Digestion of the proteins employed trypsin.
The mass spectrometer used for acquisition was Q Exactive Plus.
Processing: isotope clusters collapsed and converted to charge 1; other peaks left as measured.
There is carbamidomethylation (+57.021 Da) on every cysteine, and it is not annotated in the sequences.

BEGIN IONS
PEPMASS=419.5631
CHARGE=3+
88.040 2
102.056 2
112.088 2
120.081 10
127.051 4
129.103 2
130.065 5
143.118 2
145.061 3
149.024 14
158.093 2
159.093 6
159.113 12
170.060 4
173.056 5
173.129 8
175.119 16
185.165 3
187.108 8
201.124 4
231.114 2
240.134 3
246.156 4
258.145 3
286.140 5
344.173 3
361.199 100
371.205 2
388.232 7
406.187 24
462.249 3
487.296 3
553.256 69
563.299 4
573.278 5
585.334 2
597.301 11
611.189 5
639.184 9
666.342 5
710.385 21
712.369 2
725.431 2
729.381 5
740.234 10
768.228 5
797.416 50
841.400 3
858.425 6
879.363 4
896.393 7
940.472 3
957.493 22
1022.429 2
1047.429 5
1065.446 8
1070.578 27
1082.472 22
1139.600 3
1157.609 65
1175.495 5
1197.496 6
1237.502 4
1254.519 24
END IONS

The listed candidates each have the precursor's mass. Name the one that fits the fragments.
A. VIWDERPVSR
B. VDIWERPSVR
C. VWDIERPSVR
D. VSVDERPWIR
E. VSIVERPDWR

VSIVERPDWR, labeled E.

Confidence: 0.99
Annotation:
175.12	y1
361.20	y2
573.28	y4
729.38	y5
858.43	y6
957.49	y7
1070.58	y8
1157.61	y9
187.11	b2
158.09	y1-NH3
344.17	y2-NH3
841.40	y6-NH3
940.47	y7-NH3
1139.60	y9-H2O
159.11	a2
173.13	SI-CO internal
201.12	SI internal
88.04	immonium D
102.06	immonium E
112.09	immonium R-NH3
159.09	immonium W